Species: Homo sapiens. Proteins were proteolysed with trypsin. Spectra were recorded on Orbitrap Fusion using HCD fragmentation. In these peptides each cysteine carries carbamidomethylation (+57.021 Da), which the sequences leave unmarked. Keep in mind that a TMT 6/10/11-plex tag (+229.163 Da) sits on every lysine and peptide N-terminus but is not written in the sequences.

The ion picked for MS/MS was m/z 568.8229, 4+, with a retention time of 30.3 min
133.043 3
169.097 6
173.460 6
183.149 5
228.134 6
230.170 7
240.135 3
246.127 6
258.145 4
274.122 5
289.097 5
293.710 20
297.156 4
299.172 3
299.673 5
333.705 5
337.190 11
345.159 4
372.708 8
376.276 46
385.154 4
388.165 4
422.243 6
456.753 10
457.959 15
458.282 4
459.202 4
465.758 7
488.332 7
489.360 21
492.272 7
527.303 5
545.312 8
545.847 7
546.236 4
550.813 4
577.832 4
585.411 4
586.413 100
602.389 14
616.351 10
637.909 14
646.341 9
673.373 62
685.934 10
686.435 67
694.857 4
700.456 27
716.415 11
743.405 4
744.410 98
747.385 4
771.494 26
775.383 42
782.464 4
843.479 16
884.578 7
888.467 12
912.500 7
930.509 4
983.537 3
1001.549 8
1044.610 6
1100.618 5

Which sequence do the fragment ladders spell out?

The precursor ion at m/z 568.8229 carries charge 4+, so its neutral mass is 2271.262 Da.

For the y series, read from the C-terminus and start from water plus a proton (19.018):
y1 376.276: +357.258 = K(+229.16)
y2 489.360: +113.084 = L/I
y3 586.413: +97.053 = P
y4 700.456: +114.043 = N
y5 771.494: +71.038 = A
y6 884.578: +113.084 = L/I
y7 1044.610: +160.032 = C(+57.02)
Last y ion to whole peptide (MH+): 1227.66 = residues not identified by this step

b series, reading in from the N-terminus, initial value a proton (1.007):
b2 458.282: +457.275 = a gap consistent with D + L/I, or E + V, or M + P, after taking off the terminal +229.16
b3 545.312: +87.030 = S
b4 616.351: +71.039 = A
b5 673.373: +57.022 = G
b6 744.410: +71.037 = A
b7 843.479: +99.069 = V
b8 930.509: +87.030 = S
b9 1001.549: +71.040 = A
b10 1100.618: +99.069 = V

Given the precursor mass, the b ion at 1100.618 and the y ion at 1044.610 break bonds that are 128.05 apart: Q

So far the sequence reads <gap 457.275>SAGAVSAVQCLANPLK, with masses in place of the unread parts. Mass does not tell L from I, so L stands for either.

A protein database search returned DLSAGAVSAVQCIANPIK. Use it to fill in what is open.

[+229.1629]-DL weighs 457.274, for the gap of 457.275.
Whole peptide: calculated 2271.266 Da, measured 2271.262.

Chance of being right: 99%
Marked peaks:
imm(C(cam)) 133.04
VQ internal 228.13
whole tag 230.17
AVS-H2O internal 240.14
CI-CO internal 246.13
AVS internal 258.15
CI internal 274.12
QC internal 289.10
y3++ 293.71
AVQ internal 299.17
CIA internal 345.16
y1 376.28
VQC internal 388.17
b2 458.28
AVQC internal 459.20
y2 489.36
b3-H2O 527.30
b3 545.31
y3 586.41
b4 616.35
b5 673.37
y4 700.46
a6 716.42
b6 744.41
y5 771.49
b7 843.48
y6 884.58
b8-H2O 912.50
b8 930.51
b9-H2O 983.54
b9 1001.55
y7 1044.61
b10 1100.62